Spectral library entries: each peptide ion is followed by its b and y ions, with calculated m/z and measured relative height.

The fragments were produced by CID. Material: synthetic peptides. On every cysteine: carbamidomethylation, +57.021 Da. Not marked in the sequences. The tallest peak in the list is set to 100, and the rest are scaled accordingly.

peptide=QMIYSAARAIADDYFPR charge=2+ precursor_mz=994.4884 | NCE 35
582.303 = 100 = y_4; 697.330 = 76 = y_5; 1291.646 = 74 = b_12
1406.673 = 72 = b_13; 930.459 = 19 = y_16^2; 883.394 = 11 = y_7
1067.516 = 10 = y_9; 858.906 = 9 = b_15^2; 1716.805 = 9 = b_15
812.357 = 8 = y_6; 921.461 = 7 = b_8; 694.323 = 5 = b_6
864.939 = 5 = y_15^2; 1176.619 = 5 = b_11; 646.327 = 4 = b_12^2
1105.582 = 4 = b_10; 373.190 = 3 = b_3; 461.234 = 3 = b_8^2
683.349 = 3 = y_12^2; 808.397 = 3 = y_14^2; 907.433 = 3 = b_16^2
1569.737 = 3 = b_14; 1813.858 = 3 = b_16; 419.240 = 2 = y_3
496.753 = 2 = b_9^2; 553.295 = 2 = b_10^2; 588.813 = 2 = b_11^2
623.286 = 2 = b_5; 703.840 = 2 = b_13^2; 726.865 = 2 = y_13^2
765.360 = 2 = b_7; 1365.691 = 2 = y_12; 612.312 = 1 = y_10^2
785.372 = 1 = b_14^2; 1615.786 = 1 = y_14

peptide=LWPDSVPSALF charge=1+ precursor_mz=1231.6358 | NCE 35
932.472 = 100 = y_9; 534.292 = 85 = y_5; 1066.557 = 33 = b_10
698.351 = 29 = b_6; 953.473 = 17 = b_9; 633.361 = 4 = y_6
512.250 = 3 = b_4; 1118.552 = 3 = y_10; 720.393 = 2 = y_7
882.436 = 2 = b_8

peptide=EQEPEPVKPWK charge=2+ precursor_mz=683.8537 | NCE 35
980.556 = 100 = y_8; 430.245 = 47 = y_3; 490.782 = 47 = y_8^2
754.461 = 47 = y_6; 558.340 = 20 = y_4; 619.332 = 20 = y_10^2
387.151 = 13 = b_3; 610.801 = 13 = b_10^2; 809.368 = 13 = b_7
1109.599 = 13 = y_9; 555.303 = 7 = y_9^2; 937.463 = 7 = b_8

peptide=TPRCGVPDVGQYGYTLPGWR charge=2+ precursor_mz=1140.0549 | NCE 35
1396.701 = 100 = y_12; 883.409 = 67 = b_8; 1041.005 = 44 = y_18^2
1608.781 = 19 = y_14; 1764.870 = 11 = y_16; 515.273 = 9 = y_4
1297.632 = 8 = y_11; 1089.531 = 7 = y_19^2; 628.357 = 4 = y_5
671.329 = 4 = b_6; 949.489 = 4 = y_8; 1112.552 = 4 = y_9
982.477 = 3 = b_9; 1924.901 = 3 = y_17; 1039.499 = 2 = b_10
1330.621 = 2 = b_12; 1651.753 = 2 = b_15; 572.261 = 1 = b_5
729.404 = 1 = y_6; 892.468 = 1 = y_7; 1167.557 = 1 = b_11
1387.642 = 1 = b_13; 1550.706 = 1 = b_14

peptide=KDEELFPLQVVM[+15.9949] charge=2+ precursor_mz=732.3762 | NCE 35
702.385 = 100 = y_6; 762.367 = 99 = b_6; 849.454 = 29 = y_7
615.298 = 26 = b_5; 1199.631 = 15 = b_10; 1298.699 = 13 = b_11
649.853 = 11 = b_11^2; 600.319 = 10 = b_10^2; 1100.562 = 10 = b_9
265.122 = 6 = y_2; 972.504 = 6 = b_8; 492.249 = 4 = y_4
364.190 = 3 = y_3; 502.214 = 2 = b_4; 962.538 = 2 = y_8
605.333 = 1 = y_5; 859.420 = 1 = b_7

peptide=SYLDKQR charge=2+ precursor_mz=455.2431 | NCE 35
659.383 = 100 = y_5; 546.299 = 73 = y_4; 330.195 = 58 = y_5^2
431.272 = 50 = y_3; 251.103 = 48 = b_2; 411.727 = 26 = y_6^2
303.178 = 22 = y_2; 479.214 = 15 = b_4; 175.119 = 14 = y_1
364.187 = 10 = b_3; 735.367 = 7 = b_6; 304.158 = 4 = b_5^2
607.309 = 3 = b_5; 273.653 = 2 = y_4^2; 368.187 = 2 = b_6^2

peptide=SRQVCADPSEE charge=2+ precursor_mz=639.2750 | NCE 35
565.748 = 100 = b_10^2; 817.362 = 97 = b_7; 461.188 = 89 = y_4
702.335 = 31 = b_6; 576.215 = 28 = y_5; 631.298 = 28 = b_5
471.267 = 24 = b_4; 807.283 = 16 = y_7; 1001.447 = 10 = b_9
1130.490 = 9 = b_10; 501.227 = 5 = b_9^2; 277.103 = 4 = y_2
595.759 = 4 = y_10^2; 914.415 = 4 = b_8; 372.199 = 3 = b_3
1034.410 = 3 = y_9; 244.140 = 2 = b_2; 364.135 = 2 = y_3
457.711 = 2 = b_8^2; 906.351 = 2 = y_8; 647.252 = 1 = y_6

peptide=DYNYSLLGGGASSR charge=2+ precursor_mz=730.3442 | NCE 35
591.284 = 100 = y_7; 869.404 = 40 = b_7; 704.369 = 37 = y_8
904.485 = 30 = y_10; 534.263 = 28 = y_6; 926.425 = 17 = b_8
817.453 = 15 = y_9; 477.242 = 12 = y_5; 556.204 = 12 = b_4
756.320 = 12 = b_6; 1111.505 = 10 = b_11; 349.183 = 9 = y_3
1067.548 = 8 = y_11; 420.220 = 7 = y_4; 643.236 = 7 = b_5
983.447 = 7 = b_9; 393.140 = 6 = b_3; 1040.468 = 5 = b_10
1198.537 = 5 = b_12; 262.151 = 4 = y_2; 1181.591 = 4 = y_12
279.098 = 2 = b_2; 672.831 = 1 = y_13^2; 1285.570 = 1 = b_13